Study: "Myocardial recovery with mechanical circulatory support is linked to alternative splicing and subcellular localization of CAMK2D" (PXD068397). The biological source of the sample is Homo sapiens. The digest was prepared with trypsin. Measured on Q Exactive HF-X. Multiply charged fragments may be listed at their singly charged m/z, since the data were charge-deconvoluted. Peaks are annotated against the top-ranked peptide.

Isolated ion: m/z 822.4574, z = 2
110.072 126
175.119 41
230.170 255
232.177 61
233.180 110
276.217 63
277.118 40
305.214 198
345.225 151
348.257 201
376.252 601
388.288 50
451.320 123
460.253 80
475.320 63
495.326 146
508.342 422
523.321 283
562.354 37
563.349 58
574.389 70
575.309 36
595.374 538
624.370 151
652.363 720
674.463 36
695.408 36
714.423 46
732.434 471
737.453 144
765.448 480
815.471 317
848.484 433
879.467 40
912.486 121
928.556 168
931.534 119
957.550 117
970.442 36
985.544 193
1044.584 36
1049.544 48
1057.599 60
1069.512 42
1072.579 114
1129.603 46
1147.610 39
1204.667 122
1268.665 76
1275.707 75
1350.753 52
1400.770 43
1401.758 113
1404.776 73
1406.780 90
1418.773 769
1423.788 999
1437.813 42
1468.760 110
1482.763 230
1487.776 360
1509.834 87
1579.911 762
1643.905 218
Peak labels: Imm-H (110.072), tag ion (305.214), a1 (348.257), b1 (376.252), y1 (451.320), a2 (495.326), y2 (508.342), b2 (523.321), y3 (595.374), a3 (624.370), b3 (652.363), y4-H2O (714.423), y4 (732.434), a4 (737.453), b4 (765.448), y5-CH4SO (815.471), b5-CH4SO (848.484), y5 (879.467), b5 (912.486), y6-CH4SO (928.556), b6-CH4SO (985.544), b6 (1049.544), y7-CH4SO (1057.599), b7-CH4SO (1072.579), b8-CH4SO (1129.603), y8-CH4SO (1204.667), y8 (1268.665), prec (1643.905)
ID: (+304.21)-AFELM(+15.99)HSGK(+304.21) (0.99)
Mods: a TMTpro tag on the N-terminus, oxidation on M5 and a TMTpro tag on K9 | Elemental formula: C61[13C]14H120N14[15N]4O20S | Monoisotopic mass: 1642.8998 Da | Mass error: +0.3 ppm | Bond coverage: 8 of 8 | Measured neutral mass: 1642.900 Da | Residues whose order the peaks leave open: none